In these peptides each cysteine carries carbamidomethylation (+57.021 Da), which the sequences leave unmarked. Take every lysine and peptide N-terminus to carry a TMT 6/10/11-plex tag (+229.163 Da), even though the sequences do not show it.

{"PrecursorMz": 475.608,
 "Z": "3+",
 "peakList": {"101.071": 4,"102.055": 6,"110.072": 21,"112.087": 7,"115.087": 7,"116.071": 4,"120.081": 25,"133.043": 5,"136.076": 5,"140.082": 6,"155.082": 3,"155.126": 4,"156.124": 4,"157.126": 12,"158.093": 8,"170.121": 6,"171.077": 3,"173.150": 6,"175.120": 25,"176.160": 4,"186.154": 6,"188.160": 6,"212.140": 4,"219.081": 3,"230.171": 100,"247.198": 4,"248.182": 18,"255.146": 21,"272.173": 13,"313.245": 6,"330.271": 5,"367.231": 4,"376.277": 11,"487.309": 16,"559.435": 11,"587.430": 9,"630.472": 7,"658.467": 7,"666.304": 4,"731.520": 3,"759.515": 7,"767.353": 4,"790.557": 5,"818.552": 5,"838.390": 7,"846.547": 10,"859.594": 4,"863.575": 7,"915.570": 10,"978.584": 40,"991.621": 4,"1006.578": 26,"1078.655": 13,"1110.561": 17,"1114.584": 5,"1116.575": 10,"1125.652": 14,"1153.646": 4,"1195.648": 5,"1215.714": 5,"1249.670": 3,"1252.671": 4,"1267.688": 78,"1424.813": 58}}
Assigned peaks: y1 +R 175.12 | y2 +P 272.17 | y5 +SCF 666.30 | y6 +T 767.35 | y7 +A 838.39 | b1 +K 587.43 | b2 +A 658.47 | b3 +T 759.52 | b4 +S 846.55 | b5 +C 1006.58 | b6 +F 1153.65 | y1-17 158.09 | y2-17 255.15 | a1 559.44 | a2 630.47 | a3 731.52 | a4 818.55 | a5 978.58 | a6 1125.65 | prec 1424.81 | immonium R-17 112.09 | immonium F 120.08 | immonium C(cam) 133.04 | intact tag 230.17
Proposed peptide: KATSCFPR (0.99)
PTMs: only the fixed ones | Molecular formula: C57[13C]8H107N15[15N]2O16S | Theoretical neutral mass: 1423.8011 Da | Intensity explained: 55% | Bonds covered: 7 of 7

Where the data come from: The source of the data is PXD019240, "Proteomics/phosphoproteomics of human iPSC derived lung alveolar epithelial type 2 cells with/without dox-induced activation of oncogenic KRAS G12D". The analysed material came from Homo sapiens. Sample details: strain: iPSC line with NKX2-1 GFP and SFTPC tdTomato reporters; material: iPSC-derived alveolar epithelial type 2 cells; genotype: doxycycline-inducible KRAS G12D in AAVS1; extract: whole proteome; tmt mix: doxycycline vs vehicle. Proteins were cut into peptides with trypsin. Which instrument? Q Exactive HF-X. Charge deconvolution was applied to those fragments whose charge was readable.